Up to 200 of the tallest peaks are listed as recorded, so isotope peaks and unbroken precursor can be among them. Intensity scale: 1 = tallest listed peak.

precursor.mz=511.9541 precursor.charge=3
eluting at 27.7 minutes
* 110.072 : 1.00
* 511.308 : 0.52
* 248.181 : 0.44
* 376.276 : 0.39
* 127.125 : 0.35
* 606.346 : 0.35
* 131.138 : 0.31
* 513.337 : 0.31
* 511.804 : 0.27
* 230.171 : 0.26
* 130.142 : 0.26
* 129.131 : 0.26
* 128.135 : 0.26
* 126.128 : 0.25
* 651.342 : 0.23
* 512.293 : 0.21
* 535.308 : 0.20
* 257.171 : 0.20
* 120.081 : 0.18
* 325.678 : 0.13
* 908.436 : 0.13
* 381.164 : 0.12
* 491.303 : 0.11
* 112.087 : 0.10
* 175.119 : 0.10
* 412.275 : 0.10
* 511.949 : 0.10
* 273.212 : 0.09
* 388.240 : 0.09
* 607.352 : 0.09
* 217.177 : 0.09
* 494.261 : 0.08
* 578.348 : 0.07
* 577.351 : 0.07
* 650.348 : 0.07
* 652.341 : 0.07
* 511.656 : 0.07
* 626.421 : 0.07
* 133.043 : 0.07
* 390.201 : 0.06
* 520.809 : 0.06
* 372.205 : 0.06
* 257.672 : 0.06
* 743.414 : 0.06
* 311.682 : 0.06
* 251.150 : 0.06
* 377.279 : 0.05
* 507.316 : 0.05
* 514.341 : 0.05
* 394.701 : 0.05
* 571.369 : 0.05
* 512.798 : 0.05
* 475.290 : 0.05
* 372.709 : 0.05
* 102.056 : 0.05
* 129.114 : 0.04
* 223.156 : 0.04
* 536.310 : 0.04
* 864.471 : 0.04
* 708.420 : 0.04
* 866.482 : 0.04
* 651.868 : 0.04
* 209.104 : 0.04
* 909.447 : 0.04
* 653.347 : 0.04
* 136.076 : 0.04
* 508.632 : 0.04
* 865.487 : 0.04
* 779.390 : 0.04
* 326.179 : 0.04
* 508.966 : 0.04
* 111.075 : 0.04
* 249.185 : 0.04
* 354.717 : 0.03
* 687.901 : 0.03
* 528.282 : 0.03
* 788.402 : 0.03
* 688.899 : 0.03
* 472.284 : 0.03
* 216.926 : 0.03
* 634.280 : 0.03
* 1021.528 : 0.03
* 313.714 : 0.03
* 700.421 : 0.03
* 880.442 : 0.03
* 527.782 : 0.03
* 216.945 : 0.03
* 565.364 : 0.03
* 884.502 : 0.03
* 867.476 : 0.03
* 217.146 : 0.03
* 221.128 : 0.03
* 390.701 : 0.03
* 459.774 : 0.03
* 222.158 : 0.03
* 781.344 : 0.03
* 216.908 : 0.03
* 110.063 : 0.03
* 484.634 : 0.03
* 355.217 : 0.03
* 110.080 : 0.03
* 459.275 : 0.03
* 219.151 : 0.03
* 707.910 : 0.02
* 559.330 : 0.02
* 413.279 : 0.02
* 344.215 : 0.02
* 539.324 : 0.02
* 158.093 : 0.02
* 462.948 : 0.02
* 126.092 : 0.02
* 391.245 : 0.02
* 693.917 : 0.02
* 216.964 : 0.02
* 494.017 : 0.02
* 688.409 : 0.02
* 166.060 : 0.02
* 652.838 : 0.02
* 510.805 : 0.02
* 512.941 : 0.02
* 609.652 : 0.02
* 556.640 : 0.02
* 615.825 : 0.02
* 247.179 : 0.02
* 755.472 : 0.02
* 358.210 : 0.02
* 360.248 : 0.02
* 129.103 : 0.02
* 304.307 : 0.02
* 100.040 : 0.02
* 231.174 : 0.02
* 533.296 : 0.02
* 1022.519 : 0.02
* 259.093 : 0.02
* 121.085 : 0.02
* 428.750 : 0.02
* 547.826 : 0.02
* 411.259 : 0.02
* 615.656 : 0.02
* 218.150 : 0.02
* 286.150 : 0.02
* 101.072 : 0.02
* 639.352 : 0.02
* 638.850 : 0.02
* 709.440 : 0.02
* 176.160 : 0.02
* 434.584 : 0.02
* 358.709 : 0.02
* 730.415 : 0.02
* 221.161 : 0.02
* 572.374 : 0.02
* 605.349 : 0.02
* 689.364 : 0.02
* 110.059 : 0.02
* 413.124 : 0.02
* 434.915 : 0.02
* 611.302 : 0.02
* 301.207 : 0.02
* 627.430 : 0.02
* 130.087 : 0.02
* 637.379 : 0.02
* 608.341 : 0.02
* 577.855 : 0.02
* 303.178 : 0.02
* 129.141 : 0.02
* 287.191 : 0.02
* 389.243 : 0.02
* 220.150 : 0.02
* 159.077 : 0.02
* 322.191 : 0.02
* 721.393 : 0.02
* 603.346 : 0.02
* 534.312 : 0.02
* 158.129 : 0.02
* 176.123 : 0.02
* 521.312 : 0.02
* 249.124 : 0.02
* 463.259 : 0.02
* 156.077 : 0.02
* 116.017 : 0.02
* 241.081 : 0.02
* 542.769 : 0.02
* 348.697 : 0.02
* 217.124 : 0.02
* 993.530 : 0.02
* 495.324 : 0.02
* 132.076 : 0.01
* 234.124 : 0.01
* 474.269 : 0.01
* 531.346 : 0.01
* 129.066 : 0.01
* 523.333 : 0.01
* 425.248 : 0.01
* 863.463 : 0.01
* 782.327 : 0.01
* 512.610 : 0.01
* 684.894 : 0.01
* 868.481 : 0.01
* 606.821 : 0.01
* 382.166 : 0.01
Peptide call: (tmt)-C(triox)LREEIHK(tmt), 90%
Mods: a TMT 6/10/11-plex tag on the N-terminus, trioxidation on C1 and a TMT 6/10/11-plex tag on K8
Chemical formula: C59[13C]8H114N16[15N]2O20S
Calculated monoisotopic mass: 1532.8387 Da
Precursor error: +1.2 ppm
Matched intensity: 41%
Cleavages seen: 7 of 7
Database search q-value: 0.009
Species: Rattus norvegicus
Residues whose order the peaks leave open: none
Fragment assignments: 376.276 y1, 257.171 y2++, 626.421 y3, 313.714 y3++, 755.472 y4, 884.502 y5, 520.809 y6++, 577.351 y7++, 381.164 b1, 650.348 b3, 325.678 b3++, 779.390 b4, 390.201 b4++, 908.436 b5, 1021.528 b6, 495.324 y2-H2O, 866.482 y5-H2O, 880.442 a5, 993.530 a6, 528.282 internal LREE, 102.056 immonium E, 110.072 immonium H, 112.087 immonium R-NH3, 129.114 immonium R, 230.171 intact tag, 126.128 reporter ion, 127.125 reporter ion, 128.135 reporter ion, 129.131 reporter ion, 129.141 reporter ion, 130.142 reporter ion, 131.138 reporter ion, 111.075 immonium H M+1, 231.174 intact tag M+1, 257.672 y2++ M+1, 326.179 b3++ M+1, 377.279 y1 M+1, 382.166 b1 M+1, 390.701 b4++ M+1, 521.312 y6++ M+1, 577.855 y7++ M+1, 627.430 y3 M+1, 909.447 b5 M+1

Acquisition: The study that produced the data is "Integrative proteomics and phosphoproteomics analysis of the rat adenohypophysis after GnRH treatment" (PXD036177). The biological material was derived from Rattus norvegicus. Sample details: material: adenohypophysis; multiplexed conditions: negative control and GnRH (gonadorelin) treated. Digestion: trypsin. Instrument: Q Exactive HF; fragmentation: HCD.